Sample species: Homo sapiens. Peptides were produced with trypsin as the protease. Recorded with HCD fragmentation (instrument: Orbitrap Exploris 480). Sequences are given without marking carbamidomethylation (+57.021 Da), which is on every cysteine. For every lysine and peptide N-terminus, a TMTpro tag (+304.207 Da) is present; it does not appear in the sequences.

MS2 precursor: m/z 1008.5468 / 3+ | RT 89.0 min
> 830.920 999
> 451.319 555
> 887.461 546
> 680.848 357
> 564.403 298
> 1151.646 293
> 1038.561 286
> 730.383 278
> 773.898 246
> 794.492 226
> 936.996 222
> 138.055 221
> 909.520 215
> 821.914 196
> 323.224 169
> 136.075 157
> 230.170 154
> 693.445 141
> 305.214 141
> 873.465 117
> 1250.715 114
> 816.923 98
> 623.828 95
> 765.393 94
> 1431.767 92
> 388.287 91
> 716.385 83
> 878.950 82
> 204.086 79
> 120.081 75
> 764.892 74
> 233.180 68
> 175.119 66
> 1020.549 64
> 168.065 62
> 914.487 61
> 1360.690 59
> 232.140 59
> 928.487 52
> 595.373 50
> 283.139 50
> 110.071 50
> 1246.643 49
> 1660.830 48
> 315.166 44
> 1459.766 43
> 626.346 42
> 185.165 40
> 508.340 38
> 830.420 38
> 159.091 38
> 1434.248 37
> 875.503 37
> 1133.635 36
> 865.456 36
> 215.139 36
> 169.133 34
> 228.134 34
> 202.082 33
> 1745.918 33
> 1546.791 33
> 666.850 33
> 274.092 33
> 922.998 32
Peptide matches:
1. WRVENQENVSNLVIEDTELK [high, 99%]
Modified residues: only the fixed ones; Calculated mass: 3022.6221 Da; Mass error: -1.2 ppm; Share of listed intensity explained: 74%; Cleavages seen: 14 of 19; Source protein: Adenylyl cyclase-associated protein 1 (CAP1, Q01518); Protein positions: 329-348; Taxon: Homo sapiens; Neutral mass: 3022.619 Da
Identified fragments:
> 830.920 999 b11^2
> 451.319 555 y1
> 887.461 546 b12^2
> 680.848 357 b8^2
> 564.403 298 y2
> 1151.646 293 y7
> 1038.561 286 y6
> 730.383 278 b9^2
> 773.898 246 b10^2
> 794.492 226 y4
> 936.996 222 b13^2
> 138.055 221 ?
> 909.520 215 y5
> 821.914 196 b11-H2O^2
> 323.224 169 ?
> 136.075 157 ?
> 230.170 154 ?
> 693.445 141 y3
> 305.214 141 tag ion
> 873.465 117 ?
> 1250.715 114 y8
> 816.923 98 ?
> 623.828 95 b7^2
> 765.393 94 b10-H2O^2 13C
> 1431.767 92 a9
> 388.287 91 ?
> 716.385 83 ?
> 878.950 82 b12-NH3^2
> 204.086 79 ?
> 120.081 75 ?
> 764.892 74 b10-H2O^2
> 233.180 68 ?
> 175.119 66 ?
> 1020.549 64 y6-H2O
> 168.065 62 ?
> 914.487 61 ?
> 1360.690 59 b8
> 232.140 59 ?
> 928.487 52 b13-NH3^2
> 595.373 50 ?
> 283.139 50 ?
> 110.071 50 ?
> 1246.643 49 b7
> 1660.830 48 b11
> 315.166 44 int SNL
> 1459.766 43 b9
> 626.346 42 ?
> 185.165 40 ?
> 508.340 38 ?
> 830.420 38 ?
> 159.091 38 Imm-W
> 1434.248 37 ?
> 875.503 37 b4
> 1133.635 36 y7-H2O
> 865.456 36 ?
> 215.139 36 ?
> 169.133 34 ?
> 228.134 34 int NL
> 202.082 33 int SN
> 1745.918 33 ?
> 1546.791 33 b10
> 666.850 33 ?
> 274.092 33 ?
> 922.998 32 ?